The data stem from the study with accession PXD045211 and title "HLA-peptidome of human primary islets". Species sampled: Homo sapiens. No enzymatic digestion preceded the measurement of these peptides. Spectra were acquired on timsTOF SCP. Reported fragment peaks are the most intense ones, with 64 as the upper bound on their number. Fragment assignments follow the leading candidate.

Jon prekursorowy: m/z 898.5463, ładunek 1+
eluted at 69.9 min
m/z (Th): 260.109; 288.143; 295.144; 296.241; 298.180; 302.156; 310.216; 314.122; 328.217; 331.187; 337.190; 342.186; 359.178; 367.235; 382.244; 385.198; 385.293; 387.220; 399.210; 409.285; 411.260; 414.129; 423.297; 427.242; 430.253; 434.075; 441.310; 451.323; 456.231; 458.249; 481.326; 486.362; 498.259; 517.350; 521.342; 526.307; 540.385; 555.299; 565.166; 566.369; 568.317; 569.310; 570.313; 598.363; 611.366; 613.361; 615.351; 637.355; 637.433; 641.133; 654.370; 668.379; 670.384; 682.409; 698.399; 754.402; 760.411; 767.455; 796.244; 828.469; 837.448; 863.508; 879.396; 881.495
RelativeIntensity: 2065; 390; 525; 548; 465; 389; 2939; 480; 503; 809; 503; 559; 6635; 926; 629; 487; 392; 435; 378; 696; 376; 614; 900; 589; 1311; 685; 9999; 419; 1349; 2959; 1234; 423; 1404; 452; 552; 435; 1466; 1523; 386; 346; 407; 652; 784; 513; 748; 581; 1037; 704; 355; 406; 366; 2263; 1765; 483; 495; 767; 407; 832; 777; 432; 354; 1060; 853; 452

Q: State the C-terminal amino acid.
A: Leucine or isoleucine, i.e. L/I.

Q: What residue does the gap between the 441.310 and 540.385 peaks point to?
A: Between the peaks lies a gap of 99.075, matching valine (V), for which the residue mass is 99.068.

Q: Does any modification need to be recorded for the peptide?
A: No modification to report.

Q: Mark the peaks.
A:
| m/z | ion |
|---|---|
| 441.310 | y4+ |
| 540.385 | y5+ |
| 260.109 | b3+ |
| 359.178 | b4+ |
| 458.249 | b5+ |
| 555.299 | b6+ |
| 668.379 | b7+ |
| 767.455 | b8+ |
| 423.297 | y4-H2O+ |
| 331.187 | a4+ |
| 430.253 | a5+ |
| 302.156 | internal MAV |
| 310.216 | internal VPI |
| 367.235 | internal AVVP |
| 409.285 | internal VVPI |

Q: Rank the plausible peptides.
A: GMAVVPIVI (confident)

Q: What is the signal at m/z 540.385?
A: Assignment for m/z 540.385: y5+, i.e. the last 5 residues (VPIVI), charge 1+.

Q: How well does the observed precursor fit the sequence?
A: The deviation from the calculated m/z of 898.5430 is +3.6 ppm.

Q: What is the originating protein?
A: Calcium channel flower homolog (CACFD1, Q9UGQ2), residues 107 to 115.

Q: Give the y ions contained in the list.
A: y4 and y5.